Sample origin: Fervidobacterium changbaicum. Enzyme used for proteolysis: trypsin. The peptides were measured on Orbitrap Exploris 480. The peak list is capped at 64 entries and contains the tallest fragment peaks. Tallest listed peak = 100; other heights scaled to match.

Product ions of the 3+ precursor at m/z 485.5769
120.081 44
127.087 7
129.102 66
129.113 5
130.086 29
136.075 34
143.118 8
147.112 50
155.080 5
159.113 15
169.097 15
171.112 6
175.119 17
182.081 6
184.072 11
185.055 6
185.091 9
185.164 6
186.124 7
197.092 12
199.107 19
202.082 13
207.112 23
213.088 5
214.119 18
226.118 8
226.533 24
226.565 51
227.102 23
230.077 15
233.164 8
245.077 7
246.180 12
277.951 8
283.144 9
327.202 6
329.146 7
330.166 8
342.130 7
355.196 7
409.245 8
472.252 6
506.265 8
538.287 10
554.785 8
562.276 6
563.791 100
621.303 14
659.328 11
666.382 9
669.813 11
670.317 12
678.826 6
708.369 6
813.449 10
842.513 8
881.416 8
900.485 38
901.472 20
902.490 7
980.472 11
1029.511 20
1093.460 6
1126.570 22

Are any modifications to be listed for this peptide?
Negative.

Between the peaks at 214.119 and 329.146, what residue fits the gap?
The match is aspartate (D): gap 115.027, residue mass 115.027.

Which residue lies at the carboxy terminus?
Lysine (K).

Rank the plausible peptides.
VNDPESFKEYVK
Certainty: firm

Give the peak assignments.
y1+ at 147.112, y2+ at 246.180, y3+ at 409.245, y4+ at 538.287, y5+ at 666.382, y6+ at 813.449, y7+ at 900.485, y8+ at 1029.511, y9+ at 1126.570, y9++ at 563.791, y10++ at 621.303, b2+ at 214.119, b3+ at 329.146, y1-H2O+ at 129.102, y1-NH3+ at 130.086, y8-H2O++ at 506.265, y9-H2O++ at 554.785, y11-NH3++ at 669.813, b2-NH3+ at 197.092, a2+ at 186.124, int DP-CO at 185.091, int PE-CO at 199.107, int ND-CO at 202.082, int DP at 213.088, int PE at 227.102, int ND at 230.077, int DPE at 342.130, immonium F at 120.081, immonium Y at 136.075, y11-NH3++ iso1 at 670.317

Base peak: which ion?
For m/z 563.791, the assignment is y9++: the last 9 residues (PESFKEYVK), charge 2+.

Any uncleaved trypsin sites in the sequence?
Yes: after K8 (1 in all).

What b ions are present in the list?
b2 and b3.